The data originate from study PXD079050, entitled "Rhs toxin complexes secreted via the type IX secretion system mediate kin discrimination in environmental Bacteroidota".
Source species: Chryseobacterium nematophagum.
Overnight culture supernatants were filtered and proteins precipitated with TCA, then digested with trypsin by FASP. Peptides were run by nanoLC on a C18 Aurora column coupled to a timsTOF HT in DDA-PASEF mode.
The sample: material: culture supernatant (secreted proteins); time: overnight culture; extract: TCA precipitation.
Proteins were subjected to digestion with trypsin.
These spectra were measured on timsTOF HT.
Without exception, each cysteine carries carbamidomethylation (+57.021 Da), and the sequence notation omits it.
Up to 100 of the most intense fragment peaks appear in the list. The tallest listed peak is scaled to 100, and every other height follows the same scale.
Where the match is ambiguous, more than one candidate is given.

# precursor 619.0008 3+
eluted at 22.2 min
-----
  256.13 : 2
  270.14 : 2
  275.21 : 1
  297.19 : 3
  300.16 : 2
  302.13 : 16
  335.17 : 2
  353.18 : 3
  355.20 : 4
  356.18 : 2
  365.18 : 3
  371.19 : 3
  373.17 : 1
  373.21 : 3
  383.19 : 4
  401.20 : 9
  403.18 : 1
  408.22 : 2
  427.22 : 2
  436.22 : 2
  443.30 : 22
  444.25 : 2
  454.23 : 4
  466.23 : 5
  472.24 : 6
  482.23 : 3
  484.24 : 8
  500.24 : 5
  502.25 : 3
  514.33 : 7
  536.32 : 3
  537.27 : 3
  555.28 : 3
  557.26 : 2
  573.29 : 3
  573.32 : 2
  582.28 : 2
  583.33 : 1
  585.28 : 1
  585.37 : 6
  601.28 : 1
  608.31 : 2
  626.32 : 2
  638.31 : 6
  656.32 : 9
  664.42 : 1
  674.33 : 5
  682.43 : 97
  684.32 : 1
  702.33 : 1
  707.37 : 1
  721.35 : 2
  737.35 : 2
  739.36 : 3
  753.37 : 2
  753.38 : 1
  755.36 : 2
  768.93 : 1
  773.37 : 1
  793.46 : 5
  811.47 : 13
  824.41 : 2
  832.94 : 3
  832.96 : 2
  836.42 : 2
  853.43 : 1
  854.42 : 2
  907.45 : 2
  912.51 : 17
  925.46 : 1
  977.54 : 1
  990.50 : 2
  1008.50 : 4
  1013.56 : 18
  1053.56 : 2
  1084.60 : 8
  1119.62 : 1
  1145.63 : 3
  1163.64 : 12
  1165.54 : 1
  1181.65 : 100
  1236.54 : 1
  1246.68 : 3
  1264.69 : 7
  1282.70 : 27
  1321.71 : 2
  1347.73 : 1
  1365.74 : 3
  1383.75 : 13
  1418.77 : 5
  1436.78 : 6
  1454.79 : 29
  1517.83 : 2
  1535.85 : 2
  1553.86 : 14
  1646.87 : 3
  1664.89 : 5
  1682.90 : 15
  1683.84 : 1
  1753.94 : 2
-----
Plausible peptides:
1. TAEVATTPATTEPAAPAKK [99%]
PTMs: none; Formula: C80H135N21O29; Precursor error: +3.8 ppm; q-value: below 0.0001; Source protein: DUF1573 domain-containing protein (D1632_06425, A0A3M7LBB2); Protein positions: 123-141; Order taken from the database: P16-A17
Identified fragments: 1181.65: y12; 682.43: y7; 1454.79: y15; 1282.70: y13; 443.30: y4; 1013.56: y10; 912.51: y9; 302.13: b3; 1682.90: y17; 1553.86: y16; 811.47: y8; 1383.75: y14; 1163.64: y12-H2O; 656.32: b7-H2O; 401.20: b4; 1084.60: y11; 1264.69: y13-H2O; 514.33: y5; 1436.78: y15-H2O; 585.37: y6; 472.24: b5; 500.24: internal PATTE; 1664.89: y17-H2O; 793.46: y8-H2O; 674.33: b7; 454.23: b5-H2O; 383.19: b4-H2O; 555.28: b6-H2O; 373.21: a4; 297.19: internal PAK; 371.19: internal AEVA; 1365.74: y14-H2O; 573.29: b6; 536.32: internal PAAPAK; 832.94: y17-H2O++; 1753.94: y18; 270.14: internal TPA; 1535.85: y16-H2O; 824.41: b9-H2O; 408.22: internal PAAPA; 444.25: a5; 300.16: internal AEV; 768.93: y16-NH3++; 403.18: internal ATTE; 925.46: b10-H2O; 753.38: b8-H2O; 275.21: y2